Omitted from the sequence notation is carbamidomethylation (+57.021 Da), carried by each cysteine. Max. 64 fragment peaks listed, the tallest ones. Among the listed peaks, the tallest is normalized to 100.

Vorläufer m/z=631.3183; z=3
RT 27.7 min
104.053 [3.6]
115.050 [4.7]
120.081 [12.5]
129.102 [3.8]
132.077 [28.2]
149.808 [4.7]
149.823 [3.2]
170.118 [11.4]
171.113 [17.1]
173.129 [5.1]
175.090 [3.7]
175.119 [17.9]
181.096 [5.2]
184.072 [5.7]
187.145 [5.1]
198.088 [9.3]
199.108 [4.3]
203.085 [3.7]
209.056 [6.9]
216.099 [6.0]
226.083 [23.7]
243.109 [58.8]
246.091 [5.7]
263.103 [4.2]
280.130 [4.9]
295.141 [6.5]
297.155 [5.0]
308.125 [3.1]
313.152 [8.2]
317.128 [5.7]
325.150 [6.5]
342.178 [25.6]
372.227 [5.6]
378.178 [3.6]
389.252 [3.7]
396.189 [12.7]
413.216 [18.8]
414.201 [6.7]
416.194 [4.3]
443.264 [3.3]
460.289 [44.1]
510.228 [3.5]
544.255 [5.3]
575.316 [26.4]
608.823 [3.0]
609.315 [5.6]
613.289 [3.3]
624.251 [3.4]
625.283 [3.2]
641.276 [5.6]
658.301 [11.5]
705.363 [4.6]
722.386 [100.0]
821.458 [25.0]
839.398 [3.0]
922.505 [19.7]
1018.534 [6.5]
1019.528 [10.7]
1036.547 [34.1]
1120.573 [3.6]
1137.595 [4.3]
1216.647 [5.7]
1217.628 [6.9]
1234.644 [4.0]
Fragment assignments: y1 +R = 175.119, y2 +K(+86.04) = 389.252, y3 +A = 460.289, y4 +D = 575.316, y5 +F = 722.386, y6 +V = 821.458, y7 +T = 922.505, y8 +N = 1036.547, y9 +T = 1137.595, y10 +P = 1234.644, b2 +NQ = 243.109, b3 +V = 342.178, b4 +A = 413.216, b5 +M = 544.255, b6 +N = 658.301, y2-NH3 = 372.227, y3-NH3 = 443.264, y5-NH3 = 705.363, y8-H2O = 1018.534, y8-NH3 = 1019.528, y9-NH3 = 1120.573, y10-NH3 = 1217.628, y10-H2O++ = 608.823, y10-NH3++ = 609.315, b2-NH3 = 226.083, b3-NH3 = 325.150, b4-NH3 = 396.189, b6-NH3 = 641.276, VA internal = 171.113, AM-CO internal = 175.090, PT-H2O internal = 181.096, TN-H2O internal = 198.088, PT internal = 199.108, AM internal = 203.085, TN internal = 216.099, MN internal = 246.091, FD internal = 263.103, NPT-H2O internal = 295.141, NPT internal = 313.152, AMN internal = 317.128, PTNT internal = 414.201, VAMN internal = 416.194, immonium M = 104.053, immonium F = 120.081
Assignment: NQVAMNPTNTVFDAK(+86.04)R, 90%
Mods: hydroxyisobutyrylation on K15; Molecular formula: C80H130N24O27S; Calculated mass: 1890.9258 Da; Error: +3.8 ppm; Intensity explained: 84%; Bond coverage: 14 of 15; Precursor neutral mass: 1890.933 Da; Order taken from the database: N1-Q2

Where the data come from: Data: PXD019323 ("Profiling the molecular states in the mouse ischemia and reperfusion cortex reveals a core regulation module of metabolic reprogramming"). Species sampled: Mus musculus. Brain tissue lysed in 8 M urea, reduced, alkylated, trypsin digested; lactylpeptides enriched with pan anti-lactyllysine antibody beads; nanoLC (EASY-nLC 1000, 15 cm C18) on Q Exactive Plus, DDA top 12. Peptides were produced with trypsin as the protease. The measurements used Q Exactive Plus as the mass spectrometer and HCD for fragmentation.